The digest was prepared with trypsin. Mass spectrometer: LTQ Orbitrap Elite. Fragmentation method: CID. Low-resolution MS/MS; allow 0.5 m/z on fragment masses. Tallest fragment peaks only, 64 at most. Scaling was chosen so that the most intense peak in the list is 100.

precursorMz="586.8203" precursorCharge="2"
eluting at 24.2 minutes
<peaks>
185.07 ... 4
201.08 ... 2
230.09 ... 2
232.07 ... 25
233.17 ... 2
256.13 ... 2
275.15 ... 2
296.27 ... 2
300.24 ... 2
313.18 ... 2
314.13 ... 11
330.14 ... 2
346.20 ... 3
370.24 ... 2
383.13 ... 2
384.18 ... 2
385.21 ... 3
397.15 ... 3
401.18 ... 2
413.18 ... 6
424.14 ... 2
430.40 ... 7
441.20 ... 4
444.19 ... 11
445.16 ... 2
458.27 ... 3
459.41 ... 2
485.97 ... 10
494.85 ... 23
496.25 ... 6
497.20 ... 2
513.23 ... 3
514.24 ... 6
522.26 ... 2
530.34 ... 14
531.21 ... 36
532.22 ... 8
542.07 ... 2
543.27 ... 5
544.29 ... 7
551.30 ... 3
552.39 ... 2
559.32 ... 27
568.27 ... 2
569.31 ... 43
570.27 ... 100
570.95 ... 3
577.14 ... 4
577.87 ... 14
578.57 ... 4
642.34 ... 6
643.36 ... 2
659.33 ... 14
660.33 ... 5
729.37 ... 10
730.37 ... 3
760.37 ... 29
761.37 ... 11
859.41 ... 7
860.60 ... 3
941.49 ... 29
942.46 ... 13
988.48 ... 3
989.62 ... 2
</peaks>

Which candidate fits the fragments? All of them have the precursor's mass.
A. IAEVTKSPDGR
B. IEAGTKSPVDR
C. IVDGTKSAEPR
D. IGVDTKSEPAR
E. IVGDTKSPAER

The answer is A. Counting the matched b and y ions gives 18 for A, 6 for B, 5 for C, 4 for D and 4 for E.

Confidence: near certain
Labelled peaks: [(531.21, "y5"), (760.37, "y7"), (941.49, "b9"), (232.07, "y2"), (494.85, "y9++"), (530.34, "y10++"), (577.87, "parent-H2O++"), (659.33, "y6"), (942.46, "b9 isotope"), (314.13, "b3"), (444.19, "y4"), (761.37, "y7 isotope"), (729.37, "b7"), (532.22, "y5 isotope"), (430.40, "y8++"), (859.41, "y8"), (642.34, "b6"), (514.24, "b5"), (413.18, "b4"), (496.25, "b5-H2O"), (660.33, "y6 isotope"), (185.07, "b2"), (988.48, "y9"), (513.23, "y5-H2O"), (385.21, "a4"), (860.60, "y8 isotope"), (730.37, "b7 isotope"), (989.62, "y9 isotope"), (296.27, "b3-H2O"), (497.20, "b5-H2O isotope"), (643.36, "b6 isotope"), (445.16, "y4 isotope")]